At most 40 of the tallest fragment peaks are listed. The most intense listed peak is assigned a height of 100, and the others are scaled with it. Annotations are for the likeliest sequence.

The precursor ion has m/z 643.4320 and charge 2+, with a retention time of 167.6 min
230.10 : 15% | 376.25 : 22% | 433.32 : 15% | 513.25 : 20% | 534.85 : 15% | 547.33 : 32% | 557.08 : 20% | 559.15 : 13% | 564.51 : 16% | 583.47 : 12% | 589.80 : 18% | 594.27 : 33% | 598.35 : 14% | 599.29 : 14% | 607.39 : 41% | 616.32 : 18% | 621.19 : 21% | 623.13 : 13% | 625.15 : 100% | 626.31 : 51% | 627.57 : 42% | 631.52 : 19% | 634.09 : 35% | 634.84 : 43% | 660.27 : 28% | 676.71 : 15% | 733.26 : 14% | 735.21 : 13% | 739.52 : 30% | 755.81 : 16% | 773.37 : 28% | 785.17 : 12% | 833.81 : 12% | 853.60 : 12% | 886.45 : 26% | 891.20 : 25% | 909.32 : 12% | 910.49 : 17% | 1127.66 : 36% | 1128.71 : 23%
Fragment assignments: {"y1 +K(+229.16)": 376.25, "y2 +G": 433.32, "y3 +N": 547.33, "y4 +L": 660.27, "y5 +L": 773.37, "y6 +L": 886.45, "b3 +(+229.16)-GLL": 513.25, "b5 +LL": 739.52, "b6 +N": 853.60, "b7 +G": 910.49, "a4": 598.35, "precursor-H2O++": 634.09}
First choice: (+229.16)-GLLLLNGK(+229.16) [0.99]
Precursor mass error: -3.2 ppm | Cleavages seen: 6 of 7 | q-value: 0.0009 | Neutral mass: 1284.849 Da | Specificity: one end was not made by the enzyme | Order taken from the database: G1-L2

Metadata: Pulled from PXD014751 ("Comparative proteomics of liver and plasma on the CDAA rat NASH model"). The material is from Rattus norvegicus. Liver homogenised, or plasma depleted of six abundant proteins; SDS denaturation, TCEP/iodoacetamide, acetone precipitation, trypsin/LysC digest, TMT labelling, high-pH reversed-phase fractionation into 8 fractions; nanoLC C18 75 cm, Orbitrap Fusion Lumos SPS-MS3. Sample details: strain: Han Wistar (RjHan:WI); time: 12 weeks on diet; diet: CDAA and CSAA animals mixed in one TMT plex. The proteins underwent trypsin digestion. Fragmentation was carried out by CID, with Orbitrap Fusion Lumos as the instrument. Fragment m/z values are accurate only to about 0.5.